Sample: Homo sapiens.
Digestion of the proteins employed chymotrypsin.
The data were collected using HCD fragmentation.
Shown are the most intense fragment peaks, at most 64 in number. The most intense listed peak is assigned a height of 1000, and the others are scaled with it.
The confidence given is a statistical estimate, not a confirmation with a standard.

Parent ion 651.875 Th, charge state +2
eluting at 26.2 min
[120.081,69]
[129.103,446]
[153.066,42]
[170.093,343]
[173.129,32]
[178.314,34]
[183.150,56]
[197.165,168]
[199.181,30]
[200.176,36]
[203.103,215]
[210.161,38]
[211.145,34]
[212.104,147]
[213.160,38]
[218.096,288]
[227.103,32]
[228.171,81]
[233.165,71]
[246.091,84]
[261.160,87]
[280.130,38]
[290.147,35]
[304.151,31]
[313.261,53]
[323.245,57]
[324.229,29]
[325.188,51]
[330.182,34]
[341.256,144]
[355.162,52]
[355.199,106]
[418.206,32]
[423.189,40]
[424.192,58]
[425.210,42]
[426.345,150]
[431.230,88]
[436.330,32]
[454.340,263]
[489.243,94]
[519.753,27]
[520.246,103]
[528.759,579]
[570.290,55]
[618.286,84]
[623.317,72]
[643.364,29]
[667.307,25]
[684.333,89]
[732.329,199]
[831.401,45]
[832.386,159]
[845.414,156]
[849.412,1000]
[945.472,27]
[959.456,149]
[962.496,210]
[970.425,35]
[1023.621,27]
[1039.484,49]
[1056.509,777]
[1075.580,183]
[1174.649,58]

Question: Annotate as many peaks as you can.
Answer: 120.08 immonium F, 200.18 a2+, 210.16 b2-H2O+, 211.15 b2-NH3+, 228.17 b2+, 280.13 y2+, 313.26 a3+, 323.25 b3-H2O+, 324.23 b3-NH3+, 341.26 b3+, 355.20 internal-PEK, 425.21 y7++, 426.35 a4+, 436.33 b4-H2O+, 454.34 b4+, 570.29 internal-PEKSQ, 623.32 y5+, 643.36 prec-NH3++, 684.33 internal-PEKSQN, 831.40 y7-H2O+, 832.39 y7-NH3+, 849.41 y7+, 945.47 y8-NH3+, 962.50 y8+, 1023.62 b9+, 1075.58 y9+, 1174.65 y10+

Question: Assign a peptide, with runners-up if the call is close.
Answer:
  KVIIPEKSQNF (0.99)

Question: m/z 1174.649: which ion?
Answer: m/z 1174.649 is labelled y10+, which refers to the last 10 residues (VIIPEKSQNF), charge 1+.

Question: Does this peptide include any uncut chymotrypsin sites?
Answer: No missed sites.